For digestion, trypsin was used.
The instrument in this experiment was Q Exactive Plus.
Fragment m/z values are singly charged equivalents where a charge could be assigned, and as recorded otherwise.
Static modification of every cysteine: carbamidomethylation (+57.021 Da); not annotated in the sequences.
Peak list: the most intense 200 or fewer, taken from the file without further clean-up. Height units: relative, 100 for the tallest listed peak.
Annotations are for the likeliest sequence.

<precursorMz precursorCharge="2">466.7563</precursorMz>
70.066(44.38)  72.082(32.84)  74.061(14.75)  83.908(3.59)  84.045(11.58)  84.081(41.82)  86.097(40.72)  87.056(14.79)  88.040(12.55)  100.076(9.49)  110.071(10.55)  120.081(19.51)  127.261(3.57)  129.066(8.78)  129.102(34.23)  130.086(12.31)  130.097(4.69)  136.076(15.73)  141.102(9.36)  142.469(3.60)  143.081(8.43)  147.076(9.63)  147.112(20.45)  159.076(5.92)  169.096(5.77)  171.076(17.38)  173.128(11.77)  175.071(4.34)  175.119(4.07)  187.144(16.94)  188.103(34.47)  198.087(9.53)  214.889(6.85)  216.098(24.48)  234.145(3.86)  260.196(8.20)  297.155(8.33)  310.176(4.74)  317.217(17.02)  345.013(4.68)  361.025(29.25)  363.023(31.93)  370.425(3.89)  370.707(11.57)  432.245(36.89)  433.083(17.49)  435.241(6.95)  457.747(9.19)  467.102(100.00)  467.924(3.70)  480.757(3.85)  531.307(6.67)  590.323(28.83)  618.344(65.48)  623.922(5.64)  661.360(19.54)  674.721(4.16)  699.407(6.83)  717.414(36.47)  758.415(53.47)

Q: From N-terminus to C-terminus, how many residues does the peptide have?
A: Number of residues: 9.

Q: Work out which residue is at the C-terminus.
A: That is lysine (K).

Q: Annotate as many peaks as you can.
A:
* 618.34 = y6
* 84.08 = immonium K-17
* 86.10 = immonium L/I
* 432.25 = y4
* 717.41 = y7
* 188.10 = a2
* 129.10 = y1-18
* 72.08 = immonium V
* 216.10 = b2
* 147.11 = y1
* 317.22 = y3
* 87.06 = a1
* 74.06 = immonium T
* 130.09 = y1-17
* 198.09 = b2-18
* 457.75 = parent-18^2
* 297.16 = b3-18
* 260.20 = y2
* 699.41 = y7-18
* 531.31 = y5

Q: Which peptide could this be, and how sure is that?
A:
  NTVSVN(deam)GLK, probability 99%

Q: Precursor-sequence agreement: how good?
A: The m/z calculates to 466.7560, so the error is +0.6 ppm.

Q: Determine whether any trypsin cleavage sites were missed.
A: None were missed.

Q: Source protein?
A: DUF4861 domain-containing protein (BKM63_20485, A0A1J7BNQ0), residues 298 to 306; number of other genes with the same peptide: 1.